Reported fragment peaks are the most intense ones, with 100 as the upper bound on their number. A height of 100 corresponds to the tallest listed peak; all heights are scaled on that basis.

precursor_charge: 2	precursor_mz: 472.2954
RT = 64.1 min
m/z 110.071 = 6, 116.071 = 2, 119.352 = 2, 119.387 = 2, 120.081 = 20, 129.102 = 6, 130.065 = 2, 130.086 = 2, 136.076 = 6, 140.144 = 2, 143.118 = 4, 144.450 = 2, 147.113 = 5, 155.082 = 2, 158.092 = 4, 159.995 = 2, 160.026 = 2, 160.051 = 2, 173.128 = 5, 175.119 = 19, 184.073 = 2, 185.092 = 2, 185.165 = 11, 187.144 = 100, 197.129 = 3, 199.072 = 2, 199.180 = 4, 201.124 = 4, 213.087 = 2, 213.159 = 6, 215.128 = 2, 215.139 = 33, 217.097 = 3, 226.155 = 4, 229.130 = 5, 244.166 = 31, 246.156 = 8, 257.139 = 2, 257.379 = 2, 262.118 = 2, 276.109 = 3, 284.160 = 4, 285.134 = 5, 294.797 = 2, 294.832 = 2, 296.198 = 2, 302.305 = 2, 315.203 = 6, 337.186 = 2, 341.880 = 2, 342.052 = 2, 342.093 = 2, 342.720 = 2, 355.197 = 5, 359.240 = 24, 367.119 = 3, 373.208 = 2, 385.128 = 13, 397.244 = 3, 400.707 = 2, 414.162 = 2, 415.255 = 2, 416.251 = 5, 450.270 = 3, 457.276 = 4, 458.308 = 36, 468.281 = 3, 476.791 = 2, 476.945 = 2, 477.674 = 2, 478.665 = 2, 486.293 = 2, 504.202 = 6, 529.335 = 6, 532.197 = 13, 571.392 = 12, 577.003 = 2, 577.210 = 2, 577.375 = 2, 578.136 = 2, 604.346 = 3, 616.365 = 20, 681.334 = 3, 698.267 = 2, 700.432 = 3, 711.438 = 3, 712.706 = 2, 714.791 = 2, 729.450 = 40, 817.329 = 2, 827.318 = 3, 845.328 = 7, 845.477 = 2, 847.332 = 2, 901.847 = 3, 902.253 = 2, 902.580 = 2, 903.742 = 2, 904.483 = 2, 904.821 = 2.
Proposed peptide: TLLSLTAPK
Reliability: near certain, 99%
Other contenders: nothing close
Chemical formula: C43H78N10O13
Calculated mass: 942.5750 Da
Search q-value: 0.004
Source protein: NAD(P)H-hydrate epimerase (A0A0F7SQK6)
Specificity: one end was not made by the enzyme
Order not fixed by the main ion series: T1-L2
Peak annotations:
a2+	187.14
y7+	729.45
b2+	215.14
y2+	244.17
y6+	616.37
y1-H2O+	129.10
y5+	529.34
y3+	315.20
y4+	416.25
y1+	147.11
int LS-CO	173.13
int LS	201.12
y2-H2O+	226.16
b4-H2O+	397.24
y7-H2O+	711.44
b2-H2O+	197.13
y1-NH3+	130.09
int SLTA	373.21
b4+	415.26

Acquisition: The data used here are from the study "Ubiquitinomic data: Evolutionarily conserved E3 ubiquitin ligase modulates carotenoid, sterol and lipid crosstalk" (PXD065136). Source species: Phaffia rhodozyma. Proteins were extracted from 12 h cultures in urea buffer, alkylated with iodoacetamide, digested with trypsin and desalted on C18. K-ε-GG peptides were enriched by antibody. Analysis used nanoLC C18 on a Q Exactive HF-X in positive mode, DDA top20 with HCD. Sample conditions: strain: CBS 6938; material: cells; time: 12 h culture; extract: K-ε-GG ubiquitin remnant peptide enrichment. Digestion enzyme: trypsin. Fragmentation by HCD; spectra measured on Q Exactive HF-X.